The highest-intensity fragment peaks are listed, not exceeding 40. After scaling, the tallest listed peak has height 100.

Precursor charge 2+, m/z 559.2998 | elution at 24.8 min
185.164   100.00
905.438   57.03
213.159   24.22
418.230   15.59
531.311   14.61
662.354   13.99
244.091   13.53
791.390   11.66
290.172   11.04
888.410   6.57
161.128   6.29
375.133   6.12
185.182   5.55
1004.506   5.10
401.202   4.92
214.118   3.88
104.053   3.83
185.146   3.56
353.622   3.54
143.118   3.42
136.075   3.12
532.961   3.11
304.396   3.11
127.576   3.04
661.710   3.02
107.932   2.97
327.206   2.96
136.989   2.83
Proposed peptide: LVNEMIQEK[Methyl] (good, 85%); else something else (speculative, 15%)
Error: +0.1 ppm
Bonds covered: 8 of 8
Annotated peaks:
185.164   100.00 a2
905.438   57.03 y7
213.159   24.22 b2
418.230   15.59 y3
531.311   14.61 y4
662.354   13.99 y5
244.091   13.53 internal NE
791.390   11.66 y6
290.172   11.04 y2
888.410   6.57 y7-NH3
161.128   6.29 y1
375.133   6.12 internal NEM
185.182   5.55 unassigned
1004.506   5.10 y8
401.202   4.92 y3-NH3
214.118   3.88 internal VN
104.053   3.83 immonium M
185.146   3.56 unassigned
353.622   3.54 unassigned
143.118   3.42 y1-H2O
136.075   3.12 unassigned
532.961   3.11 unassigned
304.396   3.11 unassigned
127.576   3.04 unassigned
661.710   3.02 unassigned
107.932   2.97 unassigned
327.206   2.96 b3
136.989   2.83 unassigned

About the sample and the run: Source species: Prorocentrum donghaiense. The sample: material: cells (field phytoplankton); setting: coastal sea, dinoflagellate bloom area; extract: tryptic peptides, high-pH reversed-phase fraction. Protease: trypsin. Acquired on Q Exactive HF with HCD.